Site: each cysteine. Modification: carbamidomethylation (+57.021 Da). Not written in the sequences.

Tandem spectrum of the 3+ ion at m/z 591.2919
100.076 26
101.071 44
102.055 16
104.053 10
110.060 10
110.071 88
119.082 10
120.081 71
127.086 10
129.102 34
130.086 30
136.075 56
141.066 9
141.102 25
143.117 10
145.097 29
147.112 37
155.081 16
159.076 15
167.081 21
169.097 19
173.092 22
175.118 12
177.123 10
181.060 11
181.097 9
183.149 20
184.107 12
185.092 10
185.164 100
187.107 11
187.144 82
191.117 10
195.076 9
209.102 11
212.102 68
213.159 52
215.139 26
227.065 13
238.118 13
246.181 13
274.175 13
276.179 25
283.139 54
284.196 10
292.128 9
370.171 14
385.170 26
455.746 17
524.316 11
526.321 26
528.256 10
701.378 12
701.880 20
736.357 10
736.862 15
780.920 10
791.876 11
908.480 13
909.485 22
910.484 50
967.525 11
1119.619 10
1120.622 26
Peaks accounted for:
- 147.11: y1+ +K
- 246.18: y2+ +V
- 736.36: y13++
- 173.09: b2+ +AT
- 129.10: y1-H2O+
- 130.09: y1-NH3+
- 791.88: y14-NH3++
- 155.08: b2-H2O+
- 283.14: b3-H2O+
- 145.10: a2+
- 101.07: immonium Q
- 110.07: immonium H
- 120.08: immonium F
- 736.86: y13++ M+1
Leading candidate: ATQDDVFDQHAANLVK (strong)
PTMs: none
Bonds covered: 4 of 15
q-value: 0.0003
Source protein: BMA-AMPH-1 (bma-amph-1, A0A0K0JF81)
Position in protein: 29-44
Species: Brugia malayi
Observed mass: 1770.854 Da

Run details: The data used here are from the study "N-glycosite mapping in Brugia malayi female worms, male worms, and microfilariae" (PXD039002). The analysed material came from Brugia malayi. The proteins had been digested by trypsin. The mass spectrometer used for acquisition was Q Exactive.